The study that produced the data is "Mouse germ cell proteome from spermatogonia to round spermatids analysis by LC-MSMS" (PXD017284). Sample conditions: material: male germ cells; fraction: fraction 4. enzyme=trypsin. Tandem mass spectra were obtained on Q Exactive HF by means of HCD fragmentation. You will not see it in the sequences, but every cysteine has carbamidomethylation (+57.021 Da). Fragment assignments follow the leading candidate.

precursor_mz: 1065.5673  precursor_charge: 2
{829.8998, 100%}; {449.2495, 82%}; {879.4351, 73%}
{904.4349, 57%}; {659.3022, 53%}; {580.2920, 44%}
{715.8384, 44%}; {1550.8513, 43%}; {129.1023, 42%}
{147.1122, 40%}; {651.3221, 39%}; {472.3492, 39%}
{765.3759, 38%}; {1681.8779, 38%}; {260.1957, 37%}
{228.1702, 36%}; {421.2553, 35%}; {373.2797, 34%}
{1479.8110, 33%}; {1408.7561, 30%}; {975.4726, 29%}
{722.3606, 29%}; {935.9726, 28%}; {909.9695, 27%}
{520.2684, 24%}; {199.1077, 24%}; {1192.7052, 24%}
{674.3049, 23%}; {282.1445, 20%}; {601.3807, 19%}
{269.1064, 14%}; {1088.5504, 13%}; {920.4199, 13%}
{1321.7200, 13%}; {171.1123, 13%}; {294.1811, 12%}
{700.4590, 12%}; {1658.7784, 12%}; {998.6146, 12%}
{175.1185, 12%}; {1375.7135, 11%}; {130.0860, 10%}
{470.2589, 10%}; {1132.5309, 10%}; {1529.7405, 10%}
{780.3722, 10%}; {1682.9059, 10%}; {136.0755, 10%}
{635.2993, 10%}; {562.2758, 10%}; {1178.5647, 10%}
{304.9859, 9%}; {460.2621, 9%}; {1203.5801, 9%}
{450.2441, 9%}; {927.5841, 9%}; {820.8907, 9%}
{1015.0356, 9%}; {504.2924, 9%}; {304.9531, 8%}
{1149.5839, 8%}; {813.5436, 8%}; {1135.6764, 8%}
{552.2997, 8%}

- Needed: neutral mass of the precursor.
  2129.120 Da, which is the difference m/z − 1.00728 multiplied by 2.

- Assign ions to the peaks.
  129.10 y1-H2O, 130.09 y1-NH3, 147.11 y1, 171.11 a2, 199.11 b2, 260.20 y2, 269.11 internal HM, 294.18 b3-H2O, 373.28 y3, 421.26 a4, 449.25 b4, 472.35 y4, 562.28 b5-H2O, 580.29 b5, 601.38 y5, 651.32 b6, 659.30 b13++, 700.46 y6, 715.84 b14++, 722.36 b7, 765.38 b15++, 813.54 y7, 820.89 b16-H2O++, 829.90 b16++, 879.44 b17++, 909.97 y17++, 920.42 b9-H2O, 927.58 y8, 935.97 b18++, 998.61 y9, 1015.04 y19++, 1132.53 b11, 1135.68 y10, 1192.71 y11, 1408.76 y13, 1479.81 y14, 1529.74 b15, 1550.85 y15, 1658.78 b16, 1681.88 y16

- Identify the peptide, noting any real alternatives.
  TPLHMAASEGHANIVEVLLK (99%)

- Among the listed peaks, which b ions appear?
  b2, b4, b5, b6, b7, b11, b13, b14, b15, b16, b17 and b18.